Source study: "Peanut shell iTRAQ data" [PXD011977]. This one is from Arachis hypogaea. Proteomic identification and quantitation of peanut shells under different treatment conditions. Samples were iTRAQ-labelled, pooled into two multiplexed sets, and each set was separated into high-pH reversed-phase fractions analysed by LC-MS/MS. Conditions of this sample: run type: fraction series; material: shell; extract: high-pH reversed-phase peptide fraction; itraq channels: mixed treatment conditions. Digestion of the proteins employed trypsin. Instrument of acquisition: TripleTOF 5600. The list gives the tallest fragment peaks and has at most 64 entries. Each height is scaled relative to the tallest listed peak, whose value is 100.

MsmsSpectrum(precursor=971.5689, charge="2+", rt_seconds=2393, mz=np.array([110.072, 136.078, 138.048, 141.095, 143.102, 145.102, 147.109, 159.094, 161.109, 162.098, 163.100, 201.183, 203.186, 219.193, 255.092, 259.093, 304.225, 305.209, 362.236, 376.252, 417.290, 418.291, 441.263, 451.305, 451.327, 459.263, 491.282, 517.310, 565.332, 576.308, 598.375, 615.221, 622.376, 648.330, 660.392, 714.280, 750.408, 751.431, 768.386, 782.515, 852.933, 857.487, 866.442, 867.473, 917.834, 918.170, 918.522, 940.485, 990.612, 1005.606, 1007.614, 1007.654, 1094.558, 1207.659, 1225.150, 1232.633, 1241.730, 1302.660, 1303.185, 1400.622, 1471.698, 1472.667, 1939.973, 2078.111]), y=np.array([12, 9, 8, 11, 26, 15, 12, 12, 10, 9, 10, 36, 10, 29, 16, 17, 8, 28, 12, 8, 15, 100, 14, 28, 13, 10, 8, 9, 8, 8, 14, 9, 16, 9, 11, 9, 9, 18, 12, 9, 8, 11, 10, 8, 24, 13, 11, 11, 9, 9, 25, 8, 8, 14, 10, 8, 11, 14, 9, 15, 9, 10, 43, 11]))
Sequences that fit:
1. [iTRAQ8plex]-LPFTLLSDEGNK[iTRAQ8plex] 0.90
Formula: C74[13C]14H144N20[15N]2O26
Error: +10.3 ppm
Backbone bonds with an ion: 4 of 11
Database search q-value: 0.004
Order not shown by the fragments: P2-S7, G10-K12
Ions assigned: {"418.29": "b1", "622.38": "y3", "751.43": "y4", "866.44": "y5"}